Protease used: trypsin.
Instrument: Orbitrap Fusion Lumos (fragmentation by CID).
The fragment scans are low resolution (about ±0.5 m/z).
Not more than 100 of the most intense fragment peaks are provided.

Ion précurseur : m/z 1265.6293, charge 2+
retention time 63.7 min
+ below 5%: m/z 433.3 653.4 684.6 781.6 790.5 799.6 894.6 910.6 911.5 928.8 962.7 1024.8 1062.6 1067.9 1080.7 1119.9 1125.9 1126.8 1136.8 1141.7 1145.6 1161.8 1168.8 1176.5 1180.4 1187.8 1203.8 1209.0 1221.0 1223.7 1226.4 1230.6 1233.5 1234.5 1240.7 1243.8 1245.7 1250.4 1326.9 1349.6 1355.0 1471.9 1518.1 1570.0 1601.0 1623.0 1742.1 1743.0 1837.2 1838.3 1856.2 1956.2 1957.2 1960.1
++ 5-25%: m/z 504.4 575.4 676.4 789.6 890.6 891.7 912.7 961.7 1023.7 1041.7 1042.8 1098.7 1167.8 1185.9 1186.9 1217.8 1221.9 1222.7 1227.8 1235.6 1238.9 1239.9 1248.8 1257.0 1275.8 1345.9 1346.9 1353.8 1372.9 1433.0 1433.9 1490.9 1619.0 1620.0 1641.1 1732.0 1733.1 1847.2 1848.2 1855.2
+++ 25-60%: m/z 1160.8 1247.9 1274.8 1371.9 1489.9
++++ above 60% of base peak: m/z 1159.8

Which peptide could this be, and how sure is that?
IQESLIDLEGSADPTATLTAAEER
Reliability: 0.99

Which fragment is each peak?
  433.3 y3
  504.4 y4
  575.4 y5
  676.4 y6
  684.6 b6
  781.6 b7-H2O
  789.6 y7
  790.5 y7+i
  799.6 b7
  890.6 y8
  891.7 y8+i
  894.6 b8-H2O
  912.7 b8
  961.7 y9
  962.7 y9+i
  1023.7 b9-H2O
  1041.7 b9
  1042.8 b9+i
  1062.6 y10
  1098.7 b10
  1141.7 y11-H2O
  1159.8 y11
  1160.8 y11+i
  1167.8 b11-H2O
  1185.9 b11
  1186.9 b11+i
  1238.9 b12-H2O
  1274.8 y12
  1275.8 y12+i
  1345.9 y13
  1346.9 y13+i
  1353.8 b13-H2O
  1371.9 b13
  1372.9 b13+i
  1433.0 y14
  1433.9 y14+i
  1471.9 y15-H2O
  1489.9 y15
  1490.9 y15+i
  1570.0 b15
  1601.0 y16-H2O
  1619.0 y16
  1620.0 y16+i
  1623.0 b16-H2O
  1641.1 b16
  1732.0 y17
  1733.1 y17+i
  1742.1 b17
  1743.0 b17+i
  1837.2 b18-H2O
  1838.3 b18-H2O+i
  1847.2 y18
  1848.2 y18+i
  1855.2 b18
  1856.2 b18+i
  1956.2 b19
  1957.2 b19+i
  1960.1 y19